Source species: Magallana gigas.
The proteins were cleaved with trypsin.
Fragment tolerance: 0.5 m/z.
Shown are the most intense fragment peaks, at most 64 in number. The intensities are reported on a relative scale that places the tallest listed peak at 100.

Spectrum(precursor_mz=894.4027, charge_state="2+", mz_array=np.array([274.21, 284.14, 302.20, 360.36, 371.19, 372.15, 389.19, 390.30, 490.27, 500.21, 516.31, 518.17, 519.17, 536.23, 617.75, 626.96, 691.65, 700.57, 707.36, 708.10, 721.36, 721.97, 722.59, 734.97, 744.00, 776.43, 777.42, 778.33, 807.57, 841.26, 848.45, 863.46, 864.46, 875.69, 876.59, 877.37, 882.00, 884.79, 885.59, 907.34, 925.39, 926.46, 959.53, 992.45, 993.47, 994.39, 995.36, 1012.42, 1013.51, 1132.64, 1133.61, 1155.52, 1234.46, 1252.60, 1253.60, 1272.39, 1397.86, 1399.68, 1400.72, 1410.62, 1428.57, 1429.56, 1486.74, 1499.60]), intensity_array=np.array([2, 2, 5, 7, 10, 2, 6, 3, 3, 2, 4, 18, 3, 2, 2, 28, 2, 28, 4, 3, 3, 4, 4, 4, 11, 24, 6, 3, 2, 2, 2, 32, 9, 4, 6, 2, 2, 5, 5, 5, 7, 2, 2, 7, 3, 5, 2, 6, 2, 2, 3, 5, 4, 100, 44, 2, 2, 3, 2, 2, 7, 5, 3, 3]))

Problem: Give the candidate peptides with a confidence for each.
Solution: DWSFPYESPYGVAGGR
P(correct): 99%

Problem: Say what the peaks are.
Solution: [(360.36, "y(4)"), (516.31, "y(6)"), (776.43, "y(8)"), (863.46, "y(9)"), (992.45, "y(10)"), (1155.52, "y(11)"), (1252.60, "y(12)"), (626.96, "y(12) 2+"), (1399.68, "y(13)"), (700.57, "y(13) 2+"), (1486.74, "y(14)"), (744.00, "y(14) 2+"), (302.20, "b(2)"), (389.19, "b(3)"), (536.23, "b(4)"), (925.39, "b(7)"), (1012.42, "b(8)"), (1272.39, "b(10)"), (1428.57, "b(12)"), (1499.60, "b(13)"), (284.14, "b(2)-H2O"), (371.19, "b(3)-H2O"), (518.17, "b(4)-H2O"), (907.34, "b(7)-H2O"), (994.39, "b(8)-H2O"), (1410.62, "b(12)-H2O"), (274.21, "a(2)"), (885.59, "precursor-H2O 2+"), (777.42, "y(8) iso1"), (864.46, "y(9) iso1"), (926.46, "b(7) iso1"), (993.47, "y(10) iso1"), (995.36, "b(8)-H2O iso1"), (1013.51, "b(8) iso1"), (1253.60, "y(12) iso1"), (1429.56, "b(12) iso1")]

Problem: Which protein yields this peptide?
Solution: GB1/RHD3-type G domain-containing protein (A0A8W8I303), residues 213 to 228 (shared; other genes: 1).

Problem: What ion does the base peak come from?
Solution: The signal at m/z 1252.60 corresponds to y(12), namely the last 12 residues (PYESPYGVAGGR), charge 1+.

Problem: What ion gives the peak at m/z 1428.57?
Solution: At m/z 1428.57 the ion is b(12), which denotes the first 12 residues (DWSFPYESPYGV), charge 1+.

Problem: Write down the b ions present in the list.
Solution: b2, b3, b4, b7, b8, b10, b12 and b13.